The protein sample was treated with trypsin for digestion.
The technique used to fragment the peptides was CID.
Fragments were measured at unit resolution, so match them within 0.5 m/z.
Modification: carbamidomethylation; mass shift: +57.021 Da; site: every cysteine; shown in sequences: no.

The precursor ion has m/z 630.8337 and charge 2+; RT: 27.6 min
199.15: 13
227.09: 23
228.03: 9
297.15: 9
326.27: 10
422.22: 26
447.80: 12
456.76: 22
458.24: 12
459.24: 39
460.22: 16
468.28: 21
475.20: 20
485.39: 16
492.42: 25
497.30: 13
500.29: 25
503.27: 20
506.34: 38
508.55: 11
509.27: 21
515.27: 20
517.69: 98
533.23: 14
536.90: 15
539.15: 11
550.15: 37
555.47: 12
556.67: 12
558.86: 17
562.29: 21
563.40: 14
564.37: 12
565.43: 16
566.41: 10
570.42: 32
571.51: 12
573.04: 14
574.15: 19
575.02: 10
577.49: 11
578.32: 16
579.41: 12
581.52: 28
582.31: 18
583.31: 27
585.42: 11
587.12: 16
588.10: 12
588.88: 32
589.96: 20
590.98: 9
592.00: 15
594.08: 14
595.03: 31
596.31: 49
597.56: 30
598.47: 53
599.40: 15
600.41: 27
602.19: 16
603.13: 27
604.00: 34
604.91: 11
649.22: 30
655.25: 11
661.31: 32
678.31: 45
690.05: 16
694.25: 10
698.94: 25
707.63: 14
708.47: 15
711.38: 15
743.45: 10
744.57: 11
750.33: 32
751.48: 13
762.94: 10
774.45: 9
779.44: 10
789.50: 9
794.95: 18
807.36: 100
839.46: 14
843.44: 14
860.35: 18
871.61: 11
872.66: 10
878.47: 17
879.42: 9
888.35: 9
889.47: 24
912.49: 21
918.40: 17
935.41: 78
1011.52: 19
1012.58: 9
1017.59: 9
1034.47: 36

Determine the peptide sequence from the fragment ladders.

The neutral mass is 1259.653 Da for the 2+ precursor at m/z 630.8337.

Stepping through the y ions from the C-terminus, beginning from water plus a proton (19.018):
y ion 422.22: +403.20 = an unresolved gap
y ion 550.15: +127.93 = K/Q
y ion 678.31: +128.16 = K/Q
y ion 807.36: +129.05 = E
y ion 935.41: +128.05 = K/Q
y ion 1034.47: +99.06 = V
Step from the last y ion to MH+: 226.19 = maybe E + P, or L/I + L/I; order not shown

In the b series, reading runs from the N-terminus and begins at a proton (1.007):
b2 227.09: +226.08 = maybe E + P, or L/I + L/I; order not shown
b3 326.27: +99.18 = V
b5 583.31: +257.04 = maybe A + W, or C(+57.02) + P, or E + K/Q, or R + T; order not shown
b6 711.38: +128.07 = K/Q
b7 839.46: +128.08 = K/Q
Delta (MH+ - H2O - last b): 403.19 = an unresolved gap

So far the sequence reads {226.08}V(K/Q)E(K/Q)(K/Q){403.20}, with masses in place of the unread parts.

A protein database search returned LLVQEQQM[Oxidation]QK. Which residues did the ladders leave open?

226.08 Da is LL, whose residues add up to 226.168.
403.20 Da is M[Oxidation]QK, whose residues add up to 403.189.
The whole peptide comes to 1259.654 Da, against 1259.653 measured.

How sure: near certain, 99%
Ions assigned:
| m/z | ion |
|---|---|
| 199.15 | a2 |
| 227.09 | b2 |
| 326.27 | b3 |
| 422.22 | y3 |
| 517.69 | y8 2+ |
| 533.23 | y4-NH3 |
| 550.15 | y4 |
| 583.31 | b5 |
| 678.31 | y5 |
| 711.38 | b6 |
| 807.36 | y6 |
| 839.46 | b7 |
| 918.40 | y7-NH3 |
| 935.41 | y7 |
| 1034.47 | y8 |